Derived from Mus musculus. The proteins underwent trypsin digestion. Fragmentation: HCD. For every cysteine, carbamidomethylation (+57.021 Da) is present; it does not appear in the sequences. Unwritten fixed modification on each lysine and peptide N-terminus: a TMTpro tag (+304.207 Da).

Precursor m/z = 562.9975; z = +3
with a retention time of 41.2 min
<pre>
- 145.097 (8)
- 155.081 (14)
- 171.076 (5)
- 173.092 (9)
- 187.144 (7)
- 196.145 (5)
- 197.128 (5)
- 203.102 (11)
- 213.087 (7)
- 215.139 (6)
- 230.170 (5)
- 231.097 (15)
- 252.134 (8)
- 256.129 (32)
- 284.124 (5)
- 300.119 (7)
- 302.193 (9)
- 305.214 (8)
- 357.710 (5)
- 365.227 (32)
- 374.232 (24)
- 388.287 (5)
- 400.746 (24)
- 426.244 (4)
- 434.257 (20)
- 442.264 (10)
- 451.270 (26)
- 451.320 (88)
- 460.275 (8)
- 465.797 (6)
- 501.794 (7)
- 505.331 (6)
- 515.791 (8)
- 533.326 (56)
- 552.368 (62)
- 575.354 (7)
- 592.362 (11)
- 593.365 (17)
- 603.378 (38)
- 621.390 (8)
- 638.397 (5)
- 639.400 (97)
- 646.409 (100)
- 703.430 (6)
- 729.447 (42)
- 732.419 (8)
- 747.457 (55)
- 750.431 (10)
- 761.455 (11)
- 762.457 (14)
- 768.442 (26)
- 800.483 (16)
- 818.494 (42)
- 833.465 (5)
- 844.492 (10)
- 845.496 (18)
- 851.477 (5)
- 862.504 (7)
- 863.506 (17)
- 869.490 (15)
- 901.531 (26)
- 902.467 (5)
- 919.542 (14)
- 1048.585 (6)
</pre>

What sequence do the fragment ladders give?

The precursor at m/z 562.9975, charge 3+, has a neutral mass of 1685.971 Da.

y ladder, read from the C-terminal end, beginning with water plus a proton (19.018):
y1 451.320: +432.302 = K(+304.21)
y2 552.368: +101.048 = T
y3 639.400: +87.032 = S
y4 768.442: +129.042 = E
y5 869.490: +101.048 = T
From: last y ion; to: whole peptide (MH+); difference: 817.49 = unidentified residues

b series read N-terminus first; origin at a proton (1.007):
b1 434.257: +433.250 = E with the terminal +304.21
b2 533.326: +99.069 = V
b3 646.409: +113.083 = L/I
b4 747.457: +101.048 = T
b5 818.494: +71.037 = A
b6 919.542: +101.048 = T
b7 1048.585: +129.043 = E
Last b -> MH+ - H2O (whole peptide): 620.38 = unidentified residues

Spectrum assigned to EVLTATESTK (calc. 1685.970 Da). These steps cannot tell L from I.

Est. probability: 99%
Interpreted peaks:
- 646.409: b3
- 639.400: y3
- 451.320: y1
- 552.368: y2
- 533.326: b2
- 747.457: b4
- 818.494: b5
- 729.447: b4-H2O
- 901.531: b6-H2O
- 768.442: y4
- 434.257: b1
- 800.483: b5-H2O
- 869.490: y5
- 231.097: int TE
- 919.542: b6
- 155.081: int TA-H2O
- 203.102: int TE-CO
- 750.431: y4-H2O
- 173.092: int TA
- 145.097: int TA-CO
- 305.214: whole tag
- 621.390: y3-H2O
- 213.087: int TE-H2O
- 187.144: int LT-CO
- 505.331: a2
- 1048.585: b7
- 215.139: int LT
- 197.128: int LT-H2O
- 851.477: y5-H2O
- 426.244: y5-H2O²⁺